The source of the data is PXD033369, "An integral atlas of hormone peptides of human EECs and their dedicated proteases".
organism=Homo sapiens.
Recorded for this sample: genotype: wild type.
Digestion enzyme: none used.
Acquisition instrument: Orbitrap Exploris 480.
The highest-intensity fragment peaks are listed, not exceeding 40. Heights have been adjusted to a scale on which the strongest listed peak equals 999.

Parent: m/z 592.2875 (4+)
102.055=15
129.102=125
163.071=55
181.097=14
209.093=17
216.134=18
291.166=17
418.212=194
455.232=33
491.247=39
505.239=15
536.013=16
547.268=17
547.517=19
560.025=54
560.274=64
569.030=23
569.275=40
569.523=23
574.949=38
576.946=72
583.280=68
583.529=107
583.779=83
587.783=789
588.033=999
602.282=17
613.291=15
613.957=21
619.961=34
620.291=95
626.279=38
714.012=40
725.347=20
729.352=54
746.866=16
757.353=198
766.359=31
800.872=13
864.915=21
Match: EPSSKDVMEKREDSKEAEKSG [0.99]
Modifications: none; Formula: C95H160N28O40S; Bonds covered: 11 of 20; Measured neutral mass: 2365.121 Da; Residues the ladder does not order: S3-K5, V7-M8, K10-D13, S14-K15, A17-E18, S20-G21
Fragment assignments: 102.055 a1+, 163.071 y2+, 209.093 b2-H2O+, 216.134 internal SK, 291.166 y3+, 418.212 y8++, 455.232 y12+++, 491.247 y5+, 560.025 y20++++, 560.274 y20++++ isotope, 574.949 y15+++, 587.783 precursor-H2O++++, 588.033 precursor-NH3++++, 602.282 y6-H2O+, 613.291 y16+++, 620.291 y6+, 626.279 b6-H2O+, 714.012 y19+++, 725.347 b7-H2O+, 746.866 y13++, 757.353 b13-H2O++, 766.359 b13++, 800.872 b14-H2O++, 864.915 b15-H2O++